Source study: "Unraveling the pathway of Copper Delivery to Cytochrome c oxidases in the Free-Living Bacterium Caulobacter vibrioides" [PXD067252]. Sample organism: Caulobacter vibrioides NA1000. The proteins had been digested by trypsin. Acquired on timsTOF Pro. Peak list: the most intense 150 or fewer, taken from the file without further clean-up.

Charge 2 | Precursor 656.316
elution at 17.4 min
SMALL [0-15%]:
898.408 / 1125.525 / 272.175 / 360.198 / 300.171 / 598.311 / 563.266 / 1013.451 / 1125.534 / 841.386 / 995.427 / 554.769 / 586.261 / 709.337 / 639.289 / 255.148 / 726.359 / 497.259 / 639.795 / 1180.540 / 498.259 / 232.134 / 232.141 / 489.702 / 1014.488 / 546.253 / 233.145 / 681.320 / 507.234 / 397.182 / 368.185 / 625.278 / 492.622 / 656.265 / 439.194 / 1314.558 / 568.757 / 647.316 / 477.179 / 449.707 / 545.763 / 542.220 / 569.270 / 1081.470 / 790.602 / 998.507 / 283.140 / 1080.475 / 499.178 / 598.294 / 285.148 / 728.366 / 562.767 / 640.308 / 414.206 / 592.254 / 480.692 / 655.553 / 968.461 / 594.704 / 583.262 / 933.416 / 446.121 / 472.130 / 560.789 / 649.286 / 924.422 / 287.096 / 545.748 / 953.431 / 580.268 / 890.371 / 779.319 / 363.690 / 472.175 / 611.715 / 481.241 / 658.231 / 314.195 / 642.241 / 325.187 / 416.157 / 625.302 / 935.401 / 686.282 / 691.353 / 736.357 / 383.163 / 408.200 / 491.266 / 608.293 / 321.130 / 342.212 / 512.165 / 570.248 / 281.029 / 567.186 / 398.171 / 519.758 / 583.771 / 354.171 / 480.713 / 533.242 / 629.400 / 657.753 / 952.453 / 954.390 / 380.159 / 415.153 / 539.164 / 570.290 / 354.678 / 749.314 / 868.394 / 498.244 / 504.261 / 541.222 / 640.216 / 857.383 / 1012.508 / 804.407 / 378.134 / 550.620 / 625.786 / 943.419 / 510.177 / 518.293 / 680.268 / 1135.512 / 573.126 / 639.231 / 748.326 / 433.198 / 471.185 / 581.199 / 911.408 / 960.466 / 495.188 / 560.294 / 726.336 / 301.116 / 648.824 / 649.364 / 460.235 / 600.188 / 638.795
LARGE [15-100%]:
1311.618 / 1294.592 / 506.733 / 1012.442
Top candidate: WLNGDQTHQGR - 0.99
Modifications: none; Molecular formula: C55H82N20O18; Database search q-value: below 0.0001; Organism: Caulobacter vibrioides; Stretches of unproven order: G10-R11
Annotation: 1311.618 = prec+ | 506.733 = y9++ | 1012.442 = y9+ | 898.408 = y8+ | 272.175 = a2+ | 360.198 = y3+ | 300.171 = b2+ | 598.311 = y5+ | 563.266 = y10++ | 1013.451 = y9+ M+1 | 1125.534 = y10+ | 841.386 = y7+ | 995.427 = y9-NH3+ | 554.769 = y10-NH3++ | 586.261 = b5+ | 709.337 = y6-NH3+ | 726.359 = y6+ | 497.259 = y4+ | 232.141 = y2+ | 507.234 = y9++ M+1 | 397.182 = b3-NH3+ | 647.316 = prec-H2O++ | 449.707 = y8++ | 1081.470 = b9+ M+1 | 1080.475 = b9+ | 414.206 = b3+ | 287.096 = internal NGD | 363.690 = y6++ | 935.401 = b8-NH3+ | 415.153 = internal NGDQ | 354.678 = y6-H2O++